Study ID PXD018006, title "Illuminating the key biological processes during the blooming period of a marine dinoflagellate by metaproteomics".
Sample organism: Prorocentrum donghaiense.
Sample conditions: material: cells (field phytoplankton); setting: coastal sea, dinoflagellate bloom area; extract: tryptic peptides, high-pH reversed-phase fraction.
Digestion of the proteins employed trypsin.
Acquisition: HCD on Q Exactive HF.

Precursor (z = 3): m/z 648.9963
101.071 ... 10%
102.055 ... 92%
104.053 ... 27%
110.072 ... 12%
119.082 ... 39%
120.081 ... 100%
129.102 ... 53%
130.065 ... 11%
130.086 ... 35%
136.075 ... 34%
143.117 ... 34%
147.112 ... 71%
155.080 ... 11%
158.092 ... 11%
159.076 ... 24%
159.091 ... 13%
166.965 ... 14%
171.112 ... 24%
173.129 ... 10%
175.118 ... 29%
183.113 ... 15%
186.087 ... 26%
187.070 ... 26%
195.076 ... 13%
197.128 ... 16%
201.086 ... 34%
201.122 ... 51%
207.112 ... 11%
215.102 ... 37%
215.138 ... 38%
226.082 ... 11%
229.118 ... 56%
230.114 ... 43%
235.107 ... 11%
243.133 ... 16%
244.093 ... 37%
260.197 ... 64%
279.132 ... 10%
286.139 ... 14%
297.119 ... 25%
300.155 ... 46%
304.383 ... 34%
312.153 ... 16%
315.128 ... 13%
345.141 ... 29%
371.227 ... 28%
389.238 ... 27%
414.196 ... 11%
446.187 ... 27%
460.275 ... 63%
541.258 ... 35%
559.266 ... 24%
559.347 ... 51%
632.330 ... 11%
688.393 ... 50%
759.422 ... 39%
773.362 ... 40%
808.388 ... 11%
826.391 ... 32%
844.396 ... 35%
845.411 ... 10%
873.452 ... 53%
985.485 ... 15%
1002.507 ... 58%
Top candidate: TQDTLVDAVENAEVAEIK (0.99)
Modifications: none
Molecular formula: C82H137N21O33
Calculated monoisotopic mass: 1943.9688 Da
Share of listed intensity explained: 77%
Backbone bonds with an ion: 15 of 17
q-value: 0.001
Observed mass: 1943.967 Da
Order not shown by the fragments: T1-Q2, V6-D7
Matched peaks: 101.071 -> immonium Q | 102.055 -> immonium E | 129.102 -> y1-18 | 130.086 -> y1-17 | 143.117 -> internal AV-28 | 147.112 -> y1 | 158.092 -> internal NA-28 | 159.076 -> internal DA-28 | 171.112 -> internal AV | 186.087 -> internal NA | 187.070 -> internal DA | 197.128 -> internal TL-18 | 201.086 -> internal AE | 201.122 -> internal VE-28 | 215.102 -> internal VD | 215.138 -> internal TL | 229.118 -> internal VE | 230.114 -> b2 | 243.133 -> internal EI | 244.093 -> internal QD | 260.197 -> y2 | 286.139 -> internal VDA | 297.119 -> internal ENA-18 | 300.155 -> internal AVE | 315.128 -> internal ENA | 345.141 -> b3 | 371.227 -> y3-18 | 389.238 -> y3 | 414.196 -> internal AVEN | 446.187 -> b4 | 460.275 -> y4 | 541.258 -> b5-18 | 559.266 -> b5 | 559.347 -> y5 | 688.393 -> y6 | 759.422 -> y7 | 773.362 -> b7 | 826.391 -> b8-18 | 844.396 -> b8 | 873.452 -> y8 | 985.485 -> y9-17 | 1002.507 -> y9